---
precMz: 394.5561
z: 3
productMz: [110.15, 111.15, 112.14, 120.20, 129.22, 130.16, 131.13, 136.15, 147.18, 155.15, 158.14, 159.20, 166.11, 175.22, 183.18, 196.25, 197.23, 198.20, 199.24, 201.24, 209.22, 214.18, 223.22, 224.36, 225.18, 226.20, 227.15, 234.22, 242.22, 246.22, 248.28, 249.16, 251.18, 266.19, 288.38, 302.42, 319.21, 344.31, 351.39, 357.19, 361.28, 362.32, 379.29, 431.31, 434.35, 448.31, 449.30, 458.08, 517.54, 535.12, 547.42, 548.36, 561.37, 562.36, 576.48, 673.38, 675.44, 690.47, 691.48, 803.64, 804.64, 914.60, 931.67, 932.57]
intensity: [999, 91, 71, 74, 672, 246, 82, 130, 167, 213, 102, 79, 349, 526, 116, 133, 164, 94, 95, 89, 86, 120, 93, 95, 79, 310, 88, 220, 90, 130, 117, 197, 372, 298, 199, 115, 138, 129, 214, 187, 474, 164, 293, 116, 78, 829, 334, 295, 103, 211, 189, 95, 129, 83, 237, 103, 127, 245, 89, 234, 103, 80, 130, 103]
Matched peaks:
| m/z | ion |
|---|---|
| 175.22 | y1 |
| 361.28 | y2 |
| 448.31 | y3 |
| 576.48 | y4 |
| 690.47 | y5 |
| 931.67 | y7 |
| 535.12 | y8++ |
| 251.18 | b2 |
| 379.29 | b3 |
| 158.14 | y1-NH3 |
| 431.31 | y3-NH3 |
| 673.38 | y5-NH3 |
| 914.60 | y7-NH3 |
| 223.22 | a2 |
| 110.15 | H immonium |
| 362.32 | y2 iso1 |
| 449.30 | y3 iso1 |
| 691.48 | y5 iso1 |
Best hit: IHQLNKSWR, 0.99
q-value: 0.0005 | Protein match: Serine/threonine-protein kinase tousled-like 1 (TLK1, Q9UKI8) | Observed mass: 1180.646 Da | Stretches of unproven order: none

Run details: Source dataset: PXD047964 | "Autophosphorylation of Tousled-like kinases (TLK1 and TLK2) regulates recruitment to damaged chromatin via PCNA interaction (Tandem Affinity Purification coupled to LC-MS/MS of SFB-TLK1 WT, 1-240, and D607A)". The biological source of the sample is Homo sapiens. Recorded for this sample: strain: HEK293T; material: cells; treatment: tandem affinity purification with SFB-TLK1 bait; extract: streptavidin and S-protein affinity purified complexes. The protease used was trypsin. Data acquired on Orbitrap Fusion Lumos. MS2 resolution: low (0.5 m/z tolerance).